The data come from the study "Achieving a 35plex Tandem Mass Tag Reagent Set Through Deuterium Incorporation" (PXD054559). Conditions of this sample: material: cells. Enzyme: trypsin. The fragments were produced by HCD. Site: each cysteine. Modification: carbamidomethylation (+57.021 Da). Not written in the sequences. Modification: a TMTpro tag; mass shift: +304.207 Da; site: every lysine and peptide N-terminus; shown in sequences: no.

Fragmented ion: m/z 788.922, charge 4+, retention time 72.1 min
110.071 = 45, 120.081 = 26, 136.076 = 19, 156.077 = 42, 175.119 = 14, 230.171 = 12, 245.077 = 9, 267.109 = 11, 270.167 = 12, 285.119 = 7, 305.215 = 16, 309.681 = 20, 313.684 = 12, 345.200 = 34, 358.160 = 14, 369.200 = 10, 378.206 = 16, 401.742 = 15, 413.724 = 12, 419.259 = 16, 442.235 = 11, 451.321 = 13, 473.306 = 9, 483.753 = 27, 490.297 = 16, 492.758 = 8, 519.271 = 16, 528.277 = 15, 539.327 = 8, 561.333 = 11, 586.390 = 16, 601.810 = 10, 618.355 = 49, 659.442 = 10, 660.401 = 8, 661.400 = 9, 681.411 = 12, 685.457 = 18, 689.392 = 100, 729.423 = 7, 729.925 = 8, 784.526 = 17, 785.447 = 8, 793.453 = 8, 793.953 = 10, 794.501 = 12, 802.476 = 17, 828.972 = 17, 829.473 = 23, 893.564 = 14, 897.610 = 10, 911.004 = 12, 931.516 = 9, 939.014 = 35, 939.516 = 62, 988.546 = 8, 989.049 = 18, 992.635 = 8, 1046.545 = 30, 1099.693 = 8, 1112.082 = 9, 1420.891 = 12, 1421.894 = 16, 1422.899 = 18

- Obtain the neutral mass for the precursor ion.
  3151.659 Da [(m/z − 1.00728) × 4].

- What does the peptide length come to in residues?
  Length: 22 residues.

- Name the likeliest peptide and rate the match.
  NAQAIEDMVGYAQETQHEKILR (0.99)

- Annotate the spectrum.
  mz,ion
175.12,y1
1099.69,y6
729.42,y9 2+
793.45,y10 2+
828.97,y11 2+
939.01,y13 2+
988.55,y14 2+
419.26,b1
490.30,b2
618.36,b3
689.39,b4
802.48,b5
931.52,b6
1046.55,b7
473.31,y5-NH3 2+
785.45,b5-NH3
661.40,a4
358.16,internal IED
110.07,imm. H
136.08,imm. Y
305.22,cleaved tag
729.93,y9 2+ isotope
793.95,y10 2+ isotope
829.47,y11 2+ isotope
939.52,y13 2+ isotope
989.05,y14 2+ isotope

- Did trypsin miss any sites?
  Yes, 1; the enzyme did not cut after K19.